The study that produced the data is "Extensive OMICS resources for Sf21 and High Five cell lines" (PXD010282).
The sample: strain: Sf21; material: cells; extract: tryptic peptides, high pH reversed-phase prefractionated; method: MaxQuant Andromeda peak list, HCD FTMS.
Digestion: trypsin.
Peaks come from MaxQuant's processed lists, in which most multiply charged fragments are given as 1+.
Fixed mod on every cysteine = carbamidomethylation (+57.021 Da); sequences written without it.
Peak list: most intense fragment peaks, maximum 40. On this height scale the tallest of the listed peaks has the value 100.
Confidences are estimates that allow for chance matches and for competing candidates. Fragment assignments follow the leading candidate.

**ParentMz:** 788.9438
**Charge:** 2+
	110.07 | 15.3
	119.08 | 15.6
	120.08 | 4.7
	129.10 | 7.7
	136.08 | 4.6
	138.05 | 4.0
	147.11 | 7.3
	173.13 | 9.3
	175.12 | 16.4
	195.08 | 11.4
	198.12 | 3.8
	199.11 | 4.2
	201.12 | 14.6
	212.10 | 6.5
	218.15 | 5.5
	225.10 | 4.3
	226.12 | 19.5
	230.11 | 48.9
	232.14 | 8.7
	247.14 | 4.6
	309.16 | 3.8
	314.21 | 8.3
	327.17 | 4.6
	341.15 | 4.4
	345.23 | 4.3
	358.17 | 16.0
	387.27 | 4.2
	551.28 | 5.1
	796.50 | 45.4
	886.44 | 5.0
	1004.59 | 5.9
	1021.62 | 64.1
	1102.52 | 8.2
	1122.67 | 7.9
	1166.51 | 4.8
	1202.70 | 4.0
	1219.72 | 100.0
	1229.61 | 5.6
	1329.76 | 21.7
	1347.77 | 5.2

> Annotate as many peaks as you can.
175.12: y(1), 387.27: y(3), 796.50: y(7), 1021.62: y(9), 1122.67: y(10), 1219.72: y(11), 1347.77: y(12), 230.11: b(2), 358.17: b(3), 1004.59: y(9)-NH3, 1329.76: y(12)-H2O, 212.10: b(2)-H2O, 341.15: b(3)-NH3, 198.12: QP-CO internal, 199.11: PT internal, 226.12: QP internal, 309.16: QPT-H2O internal, 327.17: QPT internal

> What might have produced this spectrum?
TQQPTPQPAQIIVR
Confidence in the match: near certain

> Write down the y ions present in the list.
y1, y3, y7, y9, y10, y11 and y12.

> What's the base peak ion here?
m/z 1219.72 is identified as y(11), representing the last 11 residues (PTPQPAQIIVR), charge 1+.